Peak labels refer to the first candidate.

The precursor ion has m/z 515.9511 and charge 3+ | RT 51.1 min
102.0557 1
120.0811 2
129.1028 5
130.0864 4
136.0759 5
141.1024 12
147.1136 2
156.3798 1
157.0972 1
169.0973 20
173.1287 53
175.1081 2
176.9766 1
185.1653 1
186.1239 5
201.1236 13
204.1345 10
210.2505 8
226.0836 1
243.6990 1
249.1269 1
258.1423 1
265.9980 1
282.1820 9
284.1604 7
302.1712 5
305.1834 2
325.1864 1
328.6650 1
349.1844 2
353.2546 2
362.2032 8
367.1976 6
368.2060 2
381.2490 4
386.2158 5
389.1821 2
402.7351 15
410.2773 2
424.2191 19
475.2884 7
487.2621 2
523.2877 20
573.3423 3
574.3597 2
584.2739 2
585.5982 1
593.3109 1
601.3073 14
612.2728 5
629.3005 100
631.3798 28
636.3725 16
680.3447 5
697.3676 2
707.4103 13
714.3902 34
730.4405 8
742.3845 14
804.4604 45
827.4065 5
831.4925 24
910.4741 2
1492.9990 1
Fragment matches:
  102.0557 E immonium
  129.1028 y1-H2O
  130.0864 y1-NH3
  136.0759 Y immonium
  141.1024 PA-CO internal
  147.1136 y1
  157.0972 VG internal
  169.0973 PA internal
  186.1239 y2-H2O
  204.1345 y2
  249.1269 b5-H2O++
  282.1820 IPA internal
  325.1864 NIP internal
  349.1844 y3-H2O
  367.1976 y3
  368.2060 b4-H2O
  381.2490 PAIV internal
  386.2158 b4
  402.7351 y8++
  424.2191 y4
  523.2877 y5
  601.3073 a6
  612.2728 b6-NH3
  629.3005 b6
  636.3725 y6
  707.4103 y7
  714.3902 a7
  742.3845 b7
  804.4604 y8
  910.4741 b9
Best hit: RAGTENIPAIVGYGK
Probability correct: 0.99
Modified residues: none | Molecular formula: C68H112N20O21 | Monoisotopic mass: 1544.8311 Da | Mass error: +0.2 ppm | Explained intensity: 65%
Likely interfering peptide: SITVGVIGTGK/2 at m/z 516.31, with b2 201.1236, b3 302.1712, y3 305.1834, y4 362.2032, y5 475.2884, y6 574.3597, y7 631.3798, y9 831.4925

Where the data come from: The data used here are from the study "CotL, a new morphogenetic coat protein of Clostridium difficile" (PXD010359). The sample was sourced from Clostridioides difficile 630. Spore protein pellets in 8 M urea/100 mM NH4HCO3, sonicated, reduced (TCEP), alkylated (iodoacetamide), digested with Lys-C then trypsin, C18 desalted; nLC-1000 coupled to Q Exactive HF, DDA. Proteins were subjected to digestion with trypsin. The instrument in this experiment was Q Exactive HF; ions were fragmented by HCD.